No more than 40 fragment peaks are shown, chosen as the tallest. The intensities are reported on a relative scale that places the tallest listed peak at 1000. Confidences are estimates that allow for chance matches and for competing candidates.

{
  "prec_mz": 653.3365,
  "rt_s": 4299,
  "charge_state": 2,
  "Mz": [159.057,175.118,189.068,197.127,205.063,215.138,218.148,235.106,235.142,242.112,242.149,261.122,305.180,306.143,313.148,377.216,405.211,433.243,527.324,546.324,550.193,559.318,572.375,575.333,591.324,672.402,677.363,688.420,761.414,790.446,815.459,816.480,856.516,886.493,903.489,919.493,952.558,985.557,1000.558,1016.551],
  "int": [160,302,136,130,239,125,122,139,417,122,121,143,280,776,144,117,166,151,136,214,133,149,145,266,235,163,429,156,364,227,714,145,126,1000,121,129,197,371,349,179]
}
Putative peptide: GM(ox)TPSQIGVMLR 0.90 or GMTPSQIGVM(ox)LR 0.05
Modified residues: oxidation on M2
Molecular formula: C54H96N16O17S2
Monoisotopic mass: 1304.6581 Da
Precursor error: +0.3 ppm
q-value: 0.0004
Observed mass: 1304.658 Da
Order not fixed by the main ion series: G1-M2, P4-S5, G8-L11
Annotation under the best match: y1 (175.12) | b2 (205.06) | b3-CH4SO (242.11) | PSQ internal (313.15) | y5 (575.33) | y6 (688.42) | y7 (816.48) | y8-NH3 (886.49) | y9 (1000.56)

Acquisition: The digestion used trypsin. MS used: Q Exactive.